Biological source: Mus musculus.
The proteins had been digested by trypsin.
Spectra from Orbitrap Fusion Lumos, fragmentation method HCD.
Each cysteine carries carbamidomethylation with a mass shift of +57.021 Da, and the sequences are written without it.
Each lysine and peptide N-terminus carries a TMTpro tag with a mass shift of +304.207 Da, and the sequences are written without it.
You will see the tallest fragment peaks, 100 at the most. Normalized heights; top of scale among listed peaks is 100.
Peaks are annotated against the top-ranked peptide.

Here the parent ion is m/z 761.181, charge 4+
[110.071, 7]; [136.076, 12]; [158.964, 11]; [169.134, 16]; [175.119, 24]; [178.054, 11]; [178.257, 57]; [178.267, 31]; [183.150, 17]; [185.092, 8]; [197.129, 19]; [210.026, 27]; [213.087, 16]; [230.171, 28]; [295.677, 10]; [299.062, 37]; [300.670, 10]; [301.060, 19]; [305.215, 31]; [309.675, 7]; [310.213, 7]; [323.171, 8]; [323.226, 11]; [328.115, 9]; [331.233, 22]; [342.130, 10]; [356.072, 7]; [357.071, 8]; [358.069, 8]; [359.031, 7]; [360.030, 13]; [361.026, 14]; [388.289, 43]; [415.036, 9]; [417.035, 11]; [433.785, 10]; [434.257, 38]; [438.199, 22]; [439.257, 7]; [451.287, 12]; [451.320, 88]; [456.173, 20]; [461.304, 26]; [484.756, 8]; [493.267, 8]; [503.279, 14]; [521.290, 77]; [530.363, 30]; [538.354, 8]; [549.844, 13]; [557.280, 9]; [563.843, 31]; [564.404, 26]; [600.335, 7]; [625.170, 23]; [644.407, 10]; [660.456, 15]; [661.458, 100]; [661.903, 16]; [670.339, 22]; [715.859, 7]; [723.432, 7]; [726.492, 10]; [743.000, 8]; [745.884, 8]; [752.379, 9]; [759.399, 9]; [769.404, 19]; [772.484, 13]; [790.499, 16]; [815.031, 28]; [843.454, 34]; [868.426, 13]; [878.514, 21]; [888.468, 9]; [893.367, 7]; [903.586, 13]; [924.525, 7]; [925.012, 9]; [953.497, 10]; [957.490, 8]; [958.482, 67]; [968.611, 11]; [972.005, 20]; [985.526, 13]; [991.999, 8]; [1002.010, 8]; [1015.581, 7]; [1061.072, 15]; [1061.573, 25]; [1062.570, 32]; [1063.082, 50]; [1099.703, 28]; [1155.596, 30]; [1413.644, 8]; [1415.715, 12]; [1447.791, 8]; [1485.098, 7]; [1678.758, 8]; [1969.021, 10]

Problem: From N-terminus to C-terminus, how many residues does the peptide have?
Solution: Its length is 19 residues.

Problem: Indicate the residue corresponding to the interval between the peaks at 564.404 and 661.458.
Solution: gap=97.054; residue=proline (P); residue mass=97.053

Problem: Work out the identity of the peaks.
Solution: y1 +K = 451.320, y2 +L = 564.404, y3 +P = 661.458, y3++ = 331.233, y4 +E = 790.499, y5 +L = 903.586, y7 +PV = 1099.703, y9++ +PK = 815.031, b1 +E = 434.257, b2 +S = 521.290, b5 +PPQ = 843.454, b6 +D = 958.482, b10 = 1413.644, b12++ +PK = 972.005, y4-H2O = 772.484, b2-H2O = 503.279, b3-H2O = 600.335, int PVL = 310.213, int PPQ = 323.171, int DPD = 328.115, int PDE = 342.130, int PPQD = 438.199, int PVLE = 439.257, int QDPD = 456.173, int NPK = 644.407, int PKPVLE = 968.611, int PDENPK = 985.526, cleaved tag = 305.215

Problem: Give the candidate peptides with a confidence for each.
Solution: ESPPQDPDENPKPVLEPLK
Match probability: 0.99
Other contenders: none found

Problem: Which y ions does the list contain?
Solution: y1, y2, y3, y4, y5, y7 and y9.

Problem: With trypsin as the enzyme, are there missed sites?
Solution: No, none.

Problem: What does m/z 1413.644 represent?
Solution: m/z 1413.644 is assigned as b10, that is, the first 10 residues (ESPPQDPDEN), charge 1+.

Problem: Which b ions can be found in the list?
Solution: b1, b2, b5, b6, b10 and b12.